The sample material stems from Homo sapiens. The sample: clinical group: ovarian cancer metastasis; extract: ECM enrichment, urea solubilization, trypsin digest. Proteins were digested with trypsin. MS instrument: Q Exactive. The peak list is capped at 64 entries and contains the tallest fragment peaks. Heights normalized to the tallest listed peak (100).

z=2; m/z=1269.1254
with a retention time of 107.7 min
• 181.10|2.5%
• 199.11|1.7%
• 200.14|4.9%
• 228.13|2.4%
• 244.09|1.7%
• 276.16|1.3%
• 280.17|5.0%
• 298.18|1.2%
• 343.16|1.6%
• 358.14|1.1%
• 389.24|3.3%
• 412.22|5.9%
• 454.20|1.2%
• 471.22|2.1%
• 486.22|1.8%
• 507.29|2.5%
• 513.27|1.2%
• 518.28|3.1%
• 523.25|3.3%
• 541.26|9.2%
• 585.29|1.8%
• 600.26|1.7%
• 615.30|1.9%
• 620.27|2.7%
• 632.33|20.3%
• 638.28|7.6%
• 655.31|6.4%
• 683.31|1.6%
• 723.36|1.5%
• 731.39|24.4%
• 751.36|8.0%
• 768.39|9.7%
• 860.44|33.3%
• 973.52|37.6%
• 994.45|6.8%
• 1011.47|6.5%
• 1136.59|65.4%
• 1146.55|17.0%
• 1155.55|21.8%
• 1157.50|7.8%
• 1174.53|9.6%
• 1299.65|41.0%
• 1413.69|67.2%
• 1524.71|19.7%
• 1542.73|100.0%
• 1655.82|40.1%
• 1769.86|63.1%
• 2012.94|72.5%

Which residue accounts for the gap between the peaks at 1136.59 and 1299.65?
With a residue mass of 163.06, tyrosine (Y) matches the gap of 163.06.

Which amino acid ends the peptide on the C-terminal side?
Lysine, symbol K.

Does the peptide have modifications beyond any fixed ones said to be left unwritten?
Reportable modification: yes; deamidation on Q18.

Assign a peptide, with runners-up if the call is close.
NIPTVNENLENYYLEVNQ(deam)LEK
Match confidence: 90%
Other possibilities: NIPTVNENLENYYLEVN(deam)QLEK, 5%

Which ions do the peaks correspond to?
276.16,y2+
389.24,y3+
518.28,y4+
632.33,y5+
731.39,y6+
860.44,y7+
973.52,y8+
1136.59,y9+
1299.65,y10+
1413.69,y11+
1542.73,y12+
1655.82,y13+
1769.86,y14+
2012.94,y16+
228.13,b2+
768.39,b7+
615.30,y5-NH3+
1146.55,y19-H2O++
507.29,b5-H2O+
751.36,b7-NH3+
200.14,a2+
181.10,internal PT-H2O
199.11,internal PT
244.09,internal NE
280.17,internal PTV-H2O
298.18,internal PTV
343.16,internal VNE
358.14,internal NEN
412.22,internal PTVN
471.22,internal NENL
486.22,internal ENLE
541.26,internal PTVNE
655.31,internal PTVNEN

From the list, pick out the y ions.
y2, y3, y4, y5, y6, y7, y8, y9, y10, y11, y12, y13, y14 and y16.

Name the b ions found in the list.
b2 and b7.